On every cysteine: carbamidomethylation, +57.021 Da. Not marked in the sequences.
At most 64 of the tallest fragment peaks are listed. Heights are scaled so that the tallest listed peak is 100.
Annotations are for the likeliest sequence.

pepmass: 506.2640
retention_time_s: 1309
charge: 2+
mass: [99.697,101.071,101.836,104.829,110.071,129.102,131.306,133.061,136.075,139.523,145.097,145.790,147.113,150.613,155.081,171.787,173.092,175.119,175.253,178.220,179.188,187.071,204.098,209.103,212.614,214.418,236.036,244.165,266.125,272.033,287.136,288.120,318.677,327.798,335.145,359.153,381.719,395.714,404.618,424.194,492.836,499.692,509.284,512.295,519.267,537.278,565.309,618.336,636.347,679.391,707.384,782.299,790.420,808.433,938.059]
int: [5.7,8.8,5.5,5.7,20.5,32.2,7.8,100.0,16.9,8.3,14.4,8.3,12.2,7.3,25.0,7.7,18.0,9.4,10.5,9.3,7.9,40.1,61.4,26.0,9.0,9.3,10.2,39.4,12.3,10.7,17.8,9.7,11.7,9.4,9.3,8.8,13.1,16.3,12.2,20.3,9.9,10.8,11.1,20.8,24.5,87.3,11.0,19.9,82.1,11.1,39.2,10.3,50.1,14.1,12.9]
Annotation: 133.061 y1 | 204.098 y2 | 209.103 b2 | 266.125 b3 | 424.194 b5 | 537.278 b6 | 636.347 b7 | 318.677 b7++ | 707.384 b8 | 808.433 b9 | 187.071 y2-NH3 | 287.136 y3-H2O | 288.120 y3-NH3 | 359.153 y4-NH3 | 519.267 b6-H2O | 618.336 b7-H2O | 790.420 b9-H2O | 395.714 b9-H2O++ | 509.284 a6 | 679.391 a8 | 145.097 AT-CO internal | 155.081 AT-H2O internal | 173.092 AT internal | 110.071 immonium H
Best candidate: AHGASLVATAN
Conf.: 0.99
Modifications: none
Chemical formula: C42H70N14O15
Calculated monoisotopic mass: 1010.5145 Da
Bond coverage: 8 of 10
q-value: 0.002

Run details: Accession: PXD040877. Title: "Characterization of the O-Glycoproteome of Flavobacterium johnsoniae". The sample is from Flavobacterium johnsoniae UW101. Recorded for this sample: strain: UW101; extract: SDS-PAGE gel bands, trypsin digest. Proteins were cut into peptides with trypsin. Data acquired on Orbitrap Fusion Lumos.